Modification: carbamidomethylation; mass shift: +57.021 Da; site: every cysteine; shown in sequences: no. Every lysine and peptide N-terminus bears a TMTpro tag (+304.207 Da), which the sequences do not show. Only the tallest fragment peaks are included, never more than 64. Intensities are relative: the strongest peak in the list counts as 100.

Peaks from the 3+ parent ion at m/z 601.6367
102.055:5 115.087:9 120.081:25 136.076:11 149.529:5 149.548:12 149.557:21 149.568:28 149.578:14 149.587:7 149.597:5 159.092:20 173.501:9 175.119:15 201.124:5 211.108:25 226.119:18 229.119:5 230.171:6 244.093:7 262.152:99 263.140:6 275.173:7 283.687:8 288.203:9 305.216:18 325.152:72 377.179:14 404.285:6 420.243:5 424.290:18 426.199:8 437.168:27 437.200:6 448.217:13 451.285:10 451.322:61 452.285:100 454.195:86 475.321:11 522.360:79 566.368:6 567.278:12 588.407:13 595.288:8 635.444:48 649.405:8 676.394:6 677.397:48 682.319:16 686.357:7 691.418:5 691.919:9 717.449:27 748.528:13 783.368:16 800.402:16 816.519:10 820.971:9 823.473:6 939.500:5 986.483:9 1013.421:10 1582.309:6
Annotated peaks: 175.119 is y1; 262.152 is y2; 377.179 is y3; 448.217 is y4; 595.288 is y5; 682.319 is y6; 783.368 is y7; 1013.421 is y9; 452.285 is b1; 677.397 is b3; 424.290 is a1; 649.405 is a3; 120.081 is immonium F; 305.216 is intact tag
Best match: FPQLDDTSFAN(+0.98)SR (near certain, 99%)
Elemental formula: C73[13C]7H120N18[15N]2O27
Calculated mass: 1801.8807 Da
Precursor error: +4.2 ppm
Backbone bonds with an ion: 10 of 12
Order not shown by the fragments: P2-Q3

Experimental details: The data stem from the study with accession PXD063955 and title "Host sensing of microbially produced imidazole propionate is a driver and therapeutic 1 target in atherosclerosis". organism=Mus musculus. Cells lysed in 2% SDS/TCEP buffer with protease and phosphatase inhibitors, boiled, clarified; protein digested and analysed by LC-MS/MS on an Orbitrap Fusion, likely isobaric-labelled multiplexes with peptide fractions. Digestion protease: trypsin. Mass spectrometer: Orbitrap Fusion. Fragmentation method: HCD.